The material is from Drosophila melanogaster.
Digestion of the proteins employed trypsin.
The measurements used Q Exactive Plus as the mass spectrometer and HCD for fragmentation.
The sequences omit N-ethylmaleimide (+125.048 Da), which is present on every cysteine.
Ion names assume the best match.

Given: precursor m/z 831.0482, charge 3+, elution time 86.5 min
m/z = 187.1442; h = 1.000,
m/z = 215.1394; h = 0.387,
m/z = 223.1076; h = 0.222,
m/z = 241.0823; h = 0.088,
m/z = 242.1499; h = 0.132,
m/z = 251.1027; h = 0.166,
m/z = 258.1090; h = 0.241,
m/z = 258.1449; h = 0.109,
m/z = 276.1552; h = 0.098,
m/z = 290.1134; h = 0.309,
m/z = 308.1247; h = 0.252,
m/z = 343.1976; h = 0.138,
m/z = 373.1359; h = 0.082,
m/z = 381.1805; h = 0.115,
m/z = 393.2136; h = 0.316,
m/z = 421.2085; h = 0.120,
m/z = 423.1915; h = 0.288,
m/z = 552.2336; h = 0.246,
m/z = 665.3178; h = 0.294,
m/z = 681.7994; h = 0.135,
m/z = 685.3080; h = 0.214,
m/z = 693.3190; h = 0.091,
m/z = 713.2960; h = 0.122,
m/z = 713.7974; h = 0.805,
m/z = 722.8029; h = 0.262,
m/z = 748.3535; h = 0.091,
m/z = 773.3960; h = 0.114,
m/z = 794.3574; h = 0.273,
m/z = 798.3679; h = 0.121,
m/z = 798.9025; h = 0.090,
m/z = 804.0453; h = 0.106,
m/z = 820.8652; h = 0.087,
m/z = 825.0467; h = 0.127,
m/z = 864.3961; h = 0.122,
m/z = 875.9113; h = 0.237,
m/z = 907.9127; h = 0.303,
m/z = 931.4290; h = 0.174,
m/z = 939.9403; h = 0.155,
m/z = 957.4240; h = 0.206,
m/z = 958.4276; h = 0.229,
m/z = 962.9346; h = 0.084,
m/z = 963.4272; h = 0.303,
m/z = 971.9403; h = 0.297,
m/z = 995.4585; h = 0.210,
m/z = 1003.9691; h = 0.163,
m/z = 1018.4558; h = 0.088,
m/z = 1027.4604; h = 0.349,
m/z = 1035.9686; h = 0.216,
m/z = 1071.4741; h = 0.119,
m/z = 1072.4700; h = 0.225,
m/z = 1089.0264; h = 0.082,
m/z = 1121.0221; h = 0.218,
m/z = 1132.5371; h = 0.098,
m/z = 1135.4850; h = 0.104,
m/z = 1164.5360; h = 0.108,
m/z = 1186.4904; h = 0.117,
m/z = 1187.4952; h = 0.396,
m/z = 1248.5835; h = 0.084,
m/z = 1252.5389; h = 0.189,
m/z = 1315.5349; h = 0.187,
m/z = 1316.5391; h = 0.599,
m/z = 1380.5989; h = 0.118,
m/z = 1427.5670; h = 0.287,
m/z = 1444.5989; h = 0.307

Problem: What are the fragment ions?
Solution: 223.11 -> a2, 251.10 -> b2, 258.14 -> internal SGL, 290.11 -> b3-H2O, 308.12 -> b3, 381.18 -> y3, 393.21 -> a4, 421.21 -> b4, 693.32 -> y11 2+, 798.37 -> y13-H2O 2+, 825.05 -> parent-H2O 3+, 864.40 -> y14 2+, 875.91 -> y15-CH4SO 2+, 907.91 -> y15 2+, 939.94 -> y16-CH4SO 2+, 962.93 -> y16-H2O 2+, 963.43 -> y16-NH3 2+, 971.94 -> y16 2+, 1003.97 -> y17-CH4SO 2+, 1027.46 -> y17-NH3 2+, 1035.97 -> y17 2+, 1089.03 -> y19-CH4SO 2+, 1121.02 -> y19 2+, 1132.54 -> y20-CH4SO 2+, 1135.49 -> y9, 1164.54 -> y20 2+

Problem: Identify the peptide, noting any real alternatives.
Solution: YSGLQQSNEVHLNVEM(ox)QHSM(ox)K, 99%